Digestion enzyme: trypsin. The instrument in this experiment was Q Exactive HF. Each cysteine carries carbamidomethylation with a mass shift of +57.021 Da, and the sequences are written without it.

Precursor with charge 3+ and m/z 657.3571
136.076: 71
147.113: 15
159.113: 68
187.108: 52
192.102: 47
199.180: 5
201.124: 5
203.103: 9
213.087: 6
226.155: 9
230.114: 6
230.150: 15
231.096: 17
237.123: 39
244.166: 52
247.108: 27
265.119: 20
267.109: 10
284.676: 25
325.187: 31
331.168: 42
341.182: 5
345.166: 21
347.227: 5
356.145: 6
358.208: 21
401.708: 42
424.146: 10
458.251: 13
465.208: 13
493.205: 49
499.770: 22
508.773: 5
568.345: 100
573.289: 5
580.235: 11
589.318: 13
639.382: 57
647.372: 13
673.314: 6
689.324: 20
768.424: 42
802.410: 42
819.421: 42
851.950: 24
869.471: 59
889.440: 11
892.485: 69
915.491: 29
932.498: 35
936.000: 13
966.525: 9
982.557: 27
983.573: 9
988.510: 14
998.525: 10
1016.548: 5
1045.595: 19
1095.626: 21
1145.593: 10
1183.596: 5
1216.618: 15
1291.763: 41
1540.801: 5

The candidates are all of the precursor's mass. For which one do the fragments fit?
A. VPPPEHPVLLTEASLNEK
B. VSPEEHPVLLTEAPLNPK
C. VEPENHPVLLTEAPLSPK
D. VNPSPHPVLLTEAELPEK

B: VSPEEHPVLLTEAPLNPK. Matched b and y fragment ions: 3 for A, 14 for B, 3 for C and 3 for D.

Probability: 0.99
What each peak is: y1 147.113; a2 159.113; b2 187.108; int TE-28 203.103; int TE-18 213.087; y2-18 226.155; int TE 231.096; y2 244.166; int EH 267.109; y5(2+) 284.676; int PLN 325.187; y3-17 341.182; int PEE 356.145; y3 358.208; int PEEH 493.205; y5 568.345; y6 639.382; int PEEHPV 689.324; y7 768.424; y8 869.471; y16(2+) 892.485; y17(2+) 936.000; y9 982.557; b9 988.510; y12 1291.763